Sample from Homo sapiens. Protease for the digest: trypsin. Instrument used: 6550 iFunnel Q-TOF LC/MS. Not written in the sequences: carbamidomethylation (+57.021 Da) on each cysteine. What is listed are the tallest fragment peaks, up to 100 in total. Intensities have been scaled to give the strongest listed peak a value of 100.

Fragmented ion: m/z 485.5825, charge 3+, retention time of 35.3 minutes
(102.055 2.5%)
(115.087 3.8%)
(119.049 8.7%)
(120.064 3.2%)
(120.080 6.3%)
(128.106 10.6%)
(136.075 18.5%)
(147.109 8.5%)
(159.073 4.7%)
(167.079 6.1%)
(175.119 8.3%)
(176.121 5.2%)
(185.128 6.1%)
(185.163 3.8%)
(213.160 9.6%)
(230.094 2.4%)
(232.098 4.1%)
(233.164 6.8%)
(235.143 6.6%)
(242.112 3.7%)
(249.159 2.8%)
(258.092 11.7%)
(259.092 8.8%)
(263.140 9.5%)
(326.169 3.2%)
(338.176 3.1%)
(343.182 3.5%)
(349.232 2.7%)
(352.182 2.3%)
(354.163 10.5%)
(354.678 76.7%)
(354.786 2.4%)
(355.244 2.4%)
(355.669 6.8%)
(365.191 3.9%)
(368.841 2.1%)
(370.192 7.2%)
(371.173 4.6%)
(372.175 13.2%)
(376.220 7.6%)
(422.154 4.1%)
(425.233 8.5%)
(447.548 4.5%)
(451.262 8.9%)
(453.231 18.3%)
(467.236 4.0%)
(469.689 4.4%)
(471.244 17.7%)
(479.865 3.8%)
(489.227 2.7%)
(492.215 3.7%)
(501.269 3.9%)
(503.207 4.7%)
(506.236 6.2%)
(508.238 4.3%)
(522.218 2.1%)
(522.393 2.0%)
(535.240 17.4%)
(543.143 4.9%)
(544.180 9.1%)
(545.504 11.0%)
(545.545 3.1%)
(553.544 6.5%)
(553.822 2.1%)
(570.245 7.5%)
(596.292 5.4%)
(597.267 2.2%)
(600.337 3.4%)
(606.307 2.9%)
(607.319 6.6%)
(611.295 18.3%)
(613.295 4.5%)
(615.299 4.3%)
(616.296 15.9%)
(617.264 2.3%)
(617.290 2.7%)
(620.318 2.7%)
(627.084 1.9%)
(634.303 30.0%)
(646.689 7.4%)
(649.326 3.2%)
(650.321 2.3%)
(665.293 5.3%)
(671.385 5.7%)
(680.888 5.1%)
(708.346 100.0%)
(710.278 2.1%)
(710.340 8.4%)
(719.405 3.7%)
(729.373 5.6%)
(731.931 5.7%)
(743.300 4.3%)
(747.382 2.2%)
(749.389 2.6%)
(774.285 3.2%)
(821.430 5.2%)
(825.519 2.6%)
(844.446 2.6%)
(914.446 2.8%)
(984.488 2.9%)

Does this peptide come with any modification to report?
No modifications to list.

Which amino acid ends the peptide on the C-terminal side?
Arginine, written R.

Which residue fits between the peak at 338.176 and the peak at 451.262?
Difference 113.086, in line with leucine or isoleucine (L/I) (residue mass 113.084).

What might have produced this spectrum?
EEIVYLPCIYR, confident, 99%

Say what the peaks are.
102.055 a1 | 136.075 imm(Y) | 175.119 y1 | 185.163 internal-IV-CO | 213.160 internal-IV | 235.143 internal-VY-CO | 259.092 b2 | 263.140 internal-VY | 338.176 y2 | 354.163 b3-H2O | 354.678 y5^2+ | 371.173 internal-LPC | 372.175 b3 | 376.220 internal-IVY | 451.262 y3 | 453.231 b4-H2O | 471.244 b4 | 606.307 a5 | 611.295 y4 | 616.296 b5-H2O | 634.303 b5 | 708.346 y5 | 729.373 b6-H2O | 747.382 b6 | 821.430 y6 | 844.446 b7 | 984.488 y7